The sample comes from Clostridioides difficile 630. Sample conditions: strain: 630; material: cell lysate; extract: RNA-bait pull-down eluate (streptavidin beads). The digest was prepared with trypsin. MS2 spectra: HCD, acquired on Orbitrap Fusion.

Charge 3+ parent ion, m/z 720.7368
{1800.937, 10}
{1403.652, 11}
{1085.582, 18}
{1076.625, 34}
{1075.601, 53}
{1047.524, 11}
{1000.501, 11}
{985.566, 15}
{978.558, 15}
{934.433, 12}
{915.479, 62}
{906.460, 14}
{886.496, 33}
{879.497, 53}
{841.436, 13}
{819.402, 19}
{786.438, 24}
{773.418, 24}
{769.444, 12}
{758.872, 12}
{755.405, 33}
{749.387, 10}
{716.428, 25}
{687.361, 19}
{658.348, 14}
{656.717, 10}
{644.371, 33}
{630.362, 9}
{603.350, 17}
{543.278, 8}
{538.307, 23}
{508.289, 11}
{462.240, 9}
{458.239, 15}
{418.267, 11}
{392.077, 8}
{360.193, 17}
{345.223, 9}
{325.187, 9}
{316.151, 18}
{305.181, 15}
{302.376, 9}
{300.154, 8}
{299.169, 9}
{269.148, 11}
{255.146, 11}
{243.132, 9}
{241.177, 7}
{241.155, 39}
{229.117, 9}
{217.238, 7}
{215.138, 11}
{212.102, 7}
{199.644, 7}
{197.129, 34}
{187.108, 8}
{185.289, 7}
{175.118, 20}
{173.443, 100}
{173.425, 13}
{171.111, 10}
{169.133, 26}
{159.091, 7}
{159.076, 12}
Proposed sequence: TGEGKTLVEVAPVYLNALTGK (99%)
PTMs: none
Chemical formula: C97H162N24O31
Monoisotopic mass: 2159.1838 Da
Explained intensity: 35%
Bond coverage: 11 of 20
Species: Clostridioides difficile
Order not fixed by the main ion series: T1-G2, E3-L7, V10-A11, N16-A17, T19-K21
Fragment assignments: [(159.076, "b2"), (187.108, "y2-NH3"), (299.169, "internal LNA"), (300.154, "internal EVA"), (305.181, "y3"), (360.193, "internal PVY"), (418.267, "y4"), (458.239, "b9++"), (538.307, "y10++"), (603.350, "y6"), (687.361, "b7"), (716.428, "y7"), (786.438, "b8"), (879.497, "y8"), (915.479, "b9"), (978.558, "y9"), (1075.601, "y10"), (1085.582, "b11")]